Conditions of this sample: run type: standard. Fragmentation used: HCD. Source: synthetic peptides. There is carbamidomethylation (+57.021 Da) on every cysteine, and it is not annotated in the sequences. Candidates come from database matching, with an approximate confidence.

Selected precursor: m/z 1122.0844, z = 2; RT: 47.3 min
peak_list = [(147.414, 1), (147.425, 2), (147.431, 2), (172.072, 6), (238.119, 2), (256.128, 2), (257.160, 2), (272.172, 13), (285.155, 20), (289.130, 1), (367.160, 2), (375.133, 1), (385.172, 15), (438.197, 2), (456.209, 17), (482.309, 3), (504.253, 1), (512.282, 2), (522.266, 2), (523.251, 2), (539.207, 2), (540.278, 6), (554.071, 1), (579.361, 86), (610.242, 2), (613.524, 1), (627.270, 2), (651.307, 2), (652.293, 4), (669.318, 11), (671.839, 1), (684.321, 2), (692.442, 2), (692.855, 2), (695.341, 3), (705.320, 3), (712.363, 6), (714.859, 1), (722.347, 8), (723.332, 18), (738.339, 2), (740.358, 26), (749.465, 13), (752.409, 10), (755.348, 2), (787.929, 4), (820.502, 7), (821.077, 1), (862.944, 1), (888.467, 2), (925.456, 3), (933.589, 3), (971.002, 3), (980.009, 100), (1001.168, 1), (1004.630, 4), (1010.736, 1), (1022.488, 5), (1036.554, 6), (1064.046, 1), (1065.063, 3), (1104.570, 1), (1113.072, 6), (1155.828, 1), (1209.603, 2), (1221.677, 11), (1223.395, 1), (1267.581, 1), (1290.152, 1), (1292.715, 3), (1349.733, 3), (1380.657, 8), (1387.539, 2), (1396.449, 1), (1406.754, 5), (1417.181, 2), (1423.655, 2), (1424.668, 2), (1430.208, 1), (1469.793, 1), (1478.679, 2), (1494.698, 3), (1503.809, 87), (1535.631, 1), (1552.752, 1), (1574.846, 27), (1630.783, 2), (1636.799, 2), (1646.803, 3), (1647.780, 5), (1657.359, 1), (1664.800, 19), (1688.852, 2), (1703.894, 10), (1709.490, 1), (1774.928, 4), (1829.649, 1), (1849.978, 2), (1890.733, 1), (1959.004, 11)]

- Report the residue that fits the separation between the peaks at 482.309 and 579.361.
  Observed difference: 97.052. Matching residue: proline (P). Residue mass: 97.053.

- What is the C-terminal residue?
  It is arginine (R).

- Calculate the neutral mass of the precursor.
  2242.154 Da, the result of (m/z minus 1.00728) times 2.

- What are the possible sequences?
  NGLPSAEAPGGAGCALAGLPPLPR (near certain, 99%)

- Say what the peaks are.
  y21++: 980.009
y16: 1503.809
y5: 579.361
y17: 1574.846
b8: 740.358
b3: 285.155
b19: 1664.800
b8-NH3: 723.332
internal PSAEA: 456.209
internal PSAE: 385.172
y2: 272.172
y7: 749.465
y21: 1959.004
b7: 669.318
y12: 1221.677
y16++: 752.409
y18: 1703.894
b8-H2O: 722.347
y8: 820.502
b2: 172.072
y22++: 1036.554
precursor-H2O++: 1113.072
b6: 540.278
a8: 712.363
b19-NH3: 1647.780
y15: 1406.754
b12: 1022.488
b7-NH3: 652.293
y17++: 787.929
y19: 1774.928
y10: 1004.630
b19-H2O: 1646.803
b17: 1494.698
y14: 1349.733
y9: 933.589
y21-H2O++: 971.002
y4: 482.309
y13: 1292.715
y23++: 1065.063
b6-NH3: 523.251
a3: 257.160
b7-H2O: 651.307
internal PSA: 256.128
b6-H2O: 522.266
b16 iso1: 1424.668
b16: 1423.655
y6: 692.442
a6: 512.282
internal PSA-H2O: 238.119

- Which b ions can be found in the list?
  b2, b3, b6, b7, b8, b12, b16, b17 and b19.

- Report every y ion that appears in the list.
  y2, y4, y5, y6, y7, y8, y9, y10, y12, y13, y14, y15, y16, y17, y18, y19, y21, y22 and y23.

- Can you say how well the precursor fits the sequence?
  The expected m/z is 1122.0837, making the error +0.6 ppm.

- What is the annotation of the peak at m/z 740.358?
  The ion observed at m/z 740.358 is b8. It represents the first 8 residues (NGLPSAEA), charge 1+.